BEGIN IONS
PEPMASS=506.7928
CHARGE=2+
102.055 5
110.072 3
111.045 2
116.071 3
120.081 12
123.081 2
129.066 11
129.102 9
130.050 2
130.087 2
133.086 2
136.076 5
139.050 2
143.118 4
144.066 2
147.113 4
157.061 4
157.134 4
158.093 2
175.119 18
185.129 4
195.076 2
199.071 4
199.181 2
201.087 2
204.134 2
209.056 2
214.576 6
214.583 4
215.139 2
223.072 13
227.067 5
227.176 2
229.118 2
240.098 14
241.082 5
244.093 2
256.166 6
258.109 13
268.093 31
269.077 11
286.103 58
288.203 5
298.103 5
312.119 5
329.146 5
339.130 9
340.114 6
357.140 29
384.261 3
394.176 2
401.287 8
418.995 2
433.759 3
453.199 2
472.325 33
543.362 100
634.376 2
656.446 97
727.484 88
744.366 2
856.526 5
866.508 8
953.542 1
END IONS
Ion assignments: y1+ = 175.119, y2+ = 288.203, y3+ = 401.287, y4+ = 472.325, y5+ = 543.362, y6+ = 656.446, y7+ = 727.484, y8+ = 856.526, b1+ = 157.061, b2+ = 286.103, b3+ = 357.140, y1-NH3+ = 158.093, y3-NH3+ = 384.261, b2-H2O+ = 268.093, b2-NH3+ = 269.077, b3-H2O+ = 339.130, b3-NH3+ = 340.114, b4-NH3+ = 453.199, a1+ = 129.066, a2+ = 258.109, a3+ = 329.146, int. AL-CO = 157.134, int. AL = 185.129, int. LL-CO = 199.181, int. EA = 201.087, int. LL = 227.176, int. ALA = 256.166, Imm-E = 102.055
Peptide candidates:
1. (ac)-NEALAALLR, 70%
2. something else, 30%
Precursor neutral mass: 1011.571 Da

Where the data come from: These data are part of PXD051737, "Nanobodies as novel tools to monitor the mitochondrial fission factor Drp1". The sample was obtained from Homo sapiens. Recorded for this sample: strain: HEK293; material: cell lysate pull-down (bound fraction); extract: nanotrap immunoprecipitation. The protease used was trypsin. The peptides were measured on Q Exactive HF. These are deconvoluted peaks, so an ion of higher charge, the precursor included, can appear at its 1+ m/z.